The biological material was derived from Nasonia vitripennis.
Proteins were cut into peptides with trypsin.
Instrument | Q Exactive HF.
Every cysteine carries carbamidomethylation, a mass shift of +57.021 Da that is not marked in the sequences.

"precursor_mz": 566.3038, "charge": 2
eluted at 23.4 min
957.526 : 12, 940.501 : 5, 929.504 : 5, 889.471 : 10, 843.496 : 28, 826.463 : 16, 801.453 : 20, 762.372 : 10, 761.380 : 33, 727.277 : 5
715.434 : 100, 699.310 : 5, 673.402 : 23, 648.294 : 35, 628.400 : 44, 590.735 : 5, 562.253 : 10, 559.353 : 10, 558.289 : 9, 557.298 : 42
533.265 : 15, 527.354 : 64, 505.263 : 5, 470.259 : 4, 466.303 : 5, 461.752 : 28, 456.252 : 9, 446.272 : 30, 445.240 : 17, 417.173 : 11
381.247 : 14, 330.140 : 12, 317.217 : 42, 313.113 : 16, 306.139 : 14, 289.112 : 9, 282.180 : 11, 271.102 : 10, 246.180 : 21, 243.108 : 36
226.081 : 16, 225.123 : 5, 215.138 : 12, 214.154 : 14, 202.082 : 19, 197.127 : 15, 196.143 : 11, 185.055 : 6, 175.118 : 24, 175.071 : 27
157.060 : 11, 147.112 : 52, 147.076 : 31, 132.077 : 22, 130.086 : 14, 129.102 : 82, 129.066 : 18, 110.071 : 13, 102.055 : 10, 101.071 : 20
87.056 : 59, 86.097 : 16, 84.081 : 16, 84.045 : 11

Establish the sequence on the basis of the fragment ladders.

Precursor: m/z 566.3038; charge: 2+; neutral mass: 1130.593 Da.

y ions read from the C-terminal end; the starting point is water plus a proton (19.018):
y1 147.112: +128.094 = K
y2 246.180: +99.068 = V
y3 317.217: +71.037 = A
y5 527.354: +210.137 = possibly L/I + P
y6 628.400: +101.046 = T
y7 715.434: +87.034 = S
y8 843.496: +128.062 = Q
y9 957.526: +114.030 = N
Remaining mass between the last y ion and MH+: 174.07 = a gap consistent with S + S

b series read N-terminus first; origin at a proton (1.007):
b2 175.071: +174.064 = a gap consistent with S + S
b3 289.112: +114.041 = N
b4 417.173: +128.061 = Q

The steps fix <gap 174.064>NQST<gap 210.137>AVK, where a mass stands for residues that they leave open.

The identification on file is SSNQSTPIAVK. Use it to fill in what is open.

174.064 Da is SS, whose residues add up to 174.064.
210.137 Da is PI, whose residues add up to 210.137.
The peptide's calculated mass is 1130.593 Da.

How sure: almost certain, 99%
Peaks accounted for: y_1 147.112, y_2 246.180, y_3 317.217, y_5 527.354, y_6 628.400, y_7 715.434, y_8 843.496, y_9 957.526, b_2 175.071, b_3 289.112, b_4 417.173, y_1-H2O 129.102, y_1-NH3 130.086, y_8-NH3 826.463, y_9-NH3 940.501, y_9-H2O++ 470.259, b_2-H2O 157.060, b_3-H2O 271.102, a_2 147.076, precursor-H2O++ 557.298, SN internal 202.082, NQ internal 243.108, PIA internal 282.180, SNQ internal 330.140, PIAV internal 381.247, immonium Q-NH3 84.045, immonium K-NH3 84.081, immonium L/I 86.097, immonium N 87.056, immonium Q 101.071